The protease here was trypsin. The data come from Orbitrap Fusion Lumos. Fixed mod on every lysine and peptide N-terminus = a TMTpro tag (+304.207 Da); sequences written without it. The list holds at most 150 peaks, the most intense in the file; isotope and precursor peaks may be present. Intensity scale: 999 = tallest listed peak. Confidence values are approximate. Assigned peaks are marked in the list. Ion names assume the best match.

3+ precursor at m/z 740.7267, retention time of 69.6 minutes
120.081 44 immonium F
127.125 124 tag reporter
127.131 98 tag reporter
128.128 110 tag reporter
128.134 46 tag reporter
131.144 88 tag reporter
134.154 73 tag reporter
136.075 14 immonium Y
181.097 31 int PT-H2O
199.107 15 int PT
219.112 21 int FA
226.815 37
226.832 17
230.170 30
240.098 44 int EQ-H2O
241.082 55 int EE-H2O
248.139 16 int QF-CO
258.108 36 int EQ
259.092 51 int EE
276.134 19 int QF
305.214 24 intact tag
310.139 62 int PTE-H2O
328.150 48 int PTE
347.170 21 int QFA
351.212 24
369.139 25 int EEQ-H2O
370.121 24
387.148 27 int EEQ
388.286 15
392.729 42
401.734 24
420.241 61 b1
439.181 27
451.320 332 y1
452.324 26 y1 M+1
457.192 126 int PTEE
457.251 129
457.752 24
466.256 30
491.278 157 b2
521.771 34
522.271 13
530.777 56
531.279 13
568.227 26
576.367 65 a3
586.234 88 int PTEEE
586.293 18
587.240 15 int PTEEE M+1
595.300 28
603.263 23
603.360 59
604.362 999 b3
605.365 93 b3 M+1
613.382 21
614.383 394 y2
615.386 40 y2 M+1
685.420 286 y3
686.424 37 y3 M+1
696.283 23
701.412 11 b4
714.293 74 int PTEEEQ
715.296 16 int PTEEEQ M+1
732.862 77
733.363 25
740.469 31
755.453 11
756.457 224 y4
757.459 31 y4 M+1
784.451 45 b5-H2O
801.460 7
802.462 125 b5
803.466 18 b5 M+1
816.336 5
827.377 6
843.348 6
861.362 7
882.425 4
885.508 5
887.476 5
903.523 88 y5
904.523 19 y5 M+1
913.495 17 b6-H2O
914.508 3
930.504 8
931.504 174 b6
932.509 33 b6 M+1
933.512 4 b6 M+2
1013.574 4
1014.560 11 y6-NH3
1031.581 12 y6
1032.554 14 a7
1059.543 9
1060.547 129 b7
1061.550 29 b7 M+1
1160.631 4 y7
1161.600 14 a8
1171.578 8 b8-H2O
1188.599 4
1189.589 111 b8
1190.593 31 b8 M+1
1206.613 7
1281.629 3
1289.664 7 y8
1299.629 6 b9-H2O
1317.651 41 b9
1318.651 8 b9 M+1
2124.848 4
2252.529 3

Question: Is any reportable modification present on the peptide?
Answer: No modifications to list.

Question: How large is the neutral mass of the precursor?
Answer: In daltons, 2219.158, from (m/z − 1.00728) × 3.

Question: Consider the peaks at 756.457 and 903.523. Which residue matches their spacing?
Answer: Taking the difference yields 147.066, in agreement with phenylalanine (F), residue mass 147.068.

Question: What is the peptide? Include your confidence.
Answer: DALPTEEEQFAAYK (confidence 0.99)